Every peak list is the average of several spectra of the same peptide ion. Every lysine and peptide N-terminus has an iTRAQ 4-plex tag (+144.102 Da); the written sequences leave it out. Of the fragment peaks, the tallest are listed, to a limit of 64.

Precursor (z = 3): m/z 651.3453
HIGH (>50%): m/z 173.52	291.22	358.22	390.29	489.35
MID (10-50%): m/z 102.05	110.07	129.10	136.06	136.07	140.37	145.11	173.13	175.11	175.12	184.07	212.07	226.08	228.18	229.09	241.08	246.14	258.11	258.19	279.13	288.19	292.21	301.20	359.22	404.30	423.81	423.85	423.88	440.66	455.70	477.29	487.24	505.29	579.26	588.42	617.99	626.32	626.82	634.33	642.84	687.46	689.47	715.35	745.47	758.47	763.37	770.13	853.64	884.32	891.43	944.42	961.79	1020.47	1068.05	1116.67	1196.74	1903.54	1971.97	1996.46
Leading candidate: AAAFEEQENETVVVK (0.99)
Modifications: only the fixed ones; Monoisotopic mass: 1951.0142 Da; Matched intensity: 40%; Bond coverage: 11 of 14
Ions assigned: 102.05 is imm(E), 145.11 is whole tag, 291.22 is y1, 292.21 is y1 isotope, 358.22 is b3, 359.22 is b3 isotope, 390.29 is y2, 477.29 is a4, 489.35 is y3, 505.29 is b4, 588.42 is y4, 634.33 is b5, 689.47 is y5, 763.37 is b6, 891.43 is b7, 1020.47 is b8

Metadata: organism=Plasmodium falciparum. The fragmentation method was HCD.